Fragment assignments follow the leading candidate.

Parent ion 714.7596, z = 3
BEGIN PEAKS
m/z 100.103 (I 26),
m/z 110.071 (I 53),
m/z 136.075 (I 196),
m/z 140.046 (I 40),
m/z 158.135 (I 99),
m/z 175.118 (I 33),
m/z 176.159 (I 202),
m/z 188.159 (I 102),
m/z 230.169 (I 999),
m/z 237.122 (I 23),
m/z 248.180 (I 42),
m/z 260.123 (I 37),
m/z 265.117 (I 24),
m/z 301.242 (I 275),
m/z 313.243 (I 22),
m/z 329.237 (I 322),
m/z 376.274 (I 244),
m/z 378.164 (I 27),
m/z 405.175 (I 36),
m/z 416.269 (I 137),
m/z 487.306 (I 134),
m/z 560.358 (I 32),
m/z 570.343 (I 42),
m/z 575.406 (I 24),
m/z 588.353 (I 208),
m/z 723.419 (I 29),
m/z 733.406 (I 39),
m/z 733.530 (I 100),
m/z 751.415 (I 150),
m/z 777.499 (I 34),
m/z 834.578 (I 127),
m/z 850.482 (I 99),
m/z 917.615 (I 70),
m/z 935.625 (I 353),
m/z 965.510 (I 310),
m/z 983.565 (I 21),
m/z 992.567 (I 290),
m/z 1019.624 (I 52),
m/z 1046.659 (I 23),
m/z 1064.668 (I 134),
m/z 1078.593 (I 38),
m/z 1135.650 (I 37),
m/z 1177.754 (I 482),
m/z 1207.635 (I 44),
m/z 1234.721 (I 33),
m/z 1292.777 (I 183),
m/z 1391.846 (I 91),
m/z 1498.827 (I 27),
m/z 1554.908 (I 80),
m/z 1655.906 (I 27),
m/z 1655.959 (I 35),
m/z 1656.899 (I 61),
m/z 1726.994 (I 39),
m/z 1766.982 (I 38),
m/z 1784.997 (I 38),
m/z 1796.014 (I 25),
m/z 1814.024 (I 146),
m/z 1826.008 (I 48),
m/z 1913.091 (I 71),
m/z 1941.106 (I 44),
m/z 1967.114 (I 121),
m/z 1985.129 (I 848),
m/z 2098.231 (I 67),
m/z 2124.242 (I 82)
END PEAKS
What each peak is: 376.27 = y1 +K(+229.16) | 733.53 = y2 +K(+229.16) | 834.58 = y3 +T | 935.63 = y4 +T | 1064.67 = y5 +E | 1177.75 = y6 +L | 1292.78 = y7 +D | 1391.85 = y8 +V | 1554.91 = y9 +Y | 1655.96 = y10 +T | 1726.99 = y11 +A | 1814.02 = y12 +S | 329.24 = b1 +(+229.16)-V | 416.27 = b2 +S | 487.31 = b3 +A | 588.35 = b4 +T | 751.42 = b5 +Y | 850.48 = b6 +V | 965.51 = b7 +D | 1078.59 = b8 +L | 1207.64 = b9 +E | 1766.98 = b12 +TTK(+229.16) | 917.62 = y4-H2O | 1046.66 = y5-H2O | 1796.01 = y12-H2O | 570.34 = b4-H2O | 733.41 = b5-H2O | 301.24 = a1 | 560.36 = a4 | 723.42 = a5 | 237.12 = TY-CO internal | 260.12 = SAT internal | 265.12 = TY internal | 378.16 = YVD internal | 136.08 = Imm-Y | 230.17 = whole tag
Peptide: (+229.16)-VSATYVDLETTK(+229.16)K(+229.16)
Assignment confidence: 0.99
PTMs: a TMT 6/10/11-plex tag on the N-terminus, a TMT 6/10/11-plex tag on K12 and a TMT 6/10/11-plex tag on K13 | Molecular formula: C88[13C]12H167N18[15N]3O29 | Theoretical neutral mass: 2141.2552 Da | Error: +0.8 ppm | Explained intensity: 67% | Cleavages seen: 12 of 12 | Order not fixed by the main ion series: none

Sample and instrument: Organism: Nematostella vectensis. The sample: material: decellularized mesoglea (extracellular matrix). Peptides were produced with trypsin as the protease. The data come from Q Exactive.